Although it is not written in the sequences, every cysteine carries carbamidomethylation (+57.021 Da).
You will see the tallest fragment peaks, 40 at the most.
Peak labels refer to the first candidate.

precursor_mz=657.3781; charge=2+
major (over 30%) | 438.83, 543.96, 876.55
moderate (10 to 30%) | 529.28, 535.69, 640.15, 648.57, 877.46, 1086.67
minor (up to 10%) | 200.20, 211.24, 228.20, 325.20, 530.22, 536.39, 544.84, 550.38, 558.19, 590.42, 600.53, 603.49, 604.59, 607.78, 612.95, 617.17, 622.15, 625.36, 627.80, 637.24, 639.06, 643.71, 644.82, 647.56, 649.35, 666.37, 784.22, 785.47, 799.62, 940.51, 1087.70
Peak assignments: 529.28: y5; 666.37: y6; 876.55: y8; 438.83: y8 2+; 1086.67: y10; 543.96: y10 2+; 600.53: y11 2+; 228.20: b2; 325.20: b3; 785.47: b7; 211.24: b2-NH3; 200.20: a2; 530.22: y5 isotope; 877.46: y8 isotope; 1087.70: y10 isotope
Possible identities: {"NLPIPLHPGAER": "confident, 99%"}
Modified residues: none | Molecular formula: C59H96N18O16 | Precursor mass error: +12.5 ppm | Cleavages seen: 6 of 11 | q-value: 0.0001 | Observed mass: 1312.742 Da | Residues the ladder does not order: P5-L6, P8-R12

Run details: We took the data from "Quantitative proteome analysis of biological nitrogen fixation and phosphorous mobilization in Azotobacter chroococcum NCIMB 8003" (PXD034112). Protease: trypsin. Tandem mass spectra were obtained on Orbitrap Fusion by means of CID fragmentation. MS2 resolution: low (0.5 m/z tolerance).